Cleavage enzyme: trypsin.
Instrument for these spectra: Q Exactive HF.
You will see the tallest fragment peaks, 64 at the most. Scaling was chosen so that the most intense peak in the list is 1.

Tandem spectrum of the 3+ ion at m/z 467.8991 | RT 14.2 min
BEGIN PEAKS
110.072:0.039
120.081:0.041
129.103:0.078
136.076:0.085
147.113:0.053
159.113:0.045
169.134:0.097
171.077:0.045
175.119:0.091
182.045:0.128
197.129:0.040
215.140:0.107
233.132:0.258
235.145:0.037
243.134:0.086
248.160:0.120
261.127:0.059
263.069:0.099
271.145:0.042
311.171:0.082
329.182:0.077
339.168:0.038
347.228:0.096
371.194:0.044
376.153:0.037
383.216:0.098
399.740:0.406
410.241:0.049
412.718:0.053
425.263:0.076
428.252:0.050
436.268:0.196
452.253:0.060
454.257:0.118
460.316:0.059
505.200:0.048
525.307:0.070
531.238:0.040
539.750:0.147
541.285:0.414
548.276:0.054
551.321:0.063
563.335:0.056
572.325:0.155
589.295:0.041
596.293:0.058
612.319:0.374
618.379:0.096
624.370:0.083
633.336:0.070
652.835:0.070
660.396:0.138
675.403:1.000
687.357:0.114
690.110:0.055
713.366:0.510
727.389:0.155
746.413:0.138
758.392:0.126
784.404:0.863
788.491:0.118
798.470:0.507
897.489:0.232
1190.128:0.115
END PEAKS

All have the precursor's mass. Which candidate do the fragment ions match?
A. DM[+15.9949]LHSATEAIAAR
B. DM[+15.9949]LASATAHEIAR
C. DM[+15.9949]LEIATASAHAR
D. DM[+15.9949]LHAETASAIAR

Choice C (DM[+15.9949]LEIATASAHAR). Match counts for b and y ions: 3 for A, 3 for B, 12 for C and 3 for D.

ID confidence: confident
Fragment matches:
110.072 imm. H
175.119 y1
263.069 b2
271.145 y5^2
376.153 b3
383.216 y3
454.257 y4
505.200 b4
541.285 y5
612.319 y6
713.366 y7
784.404 y8
897.489 y9
Probably co-isolated: TDGSGGGDADFLHR/3 at m/z 468.88, with y3 425.263, y4 572.325, y5 687.357, y6 758.392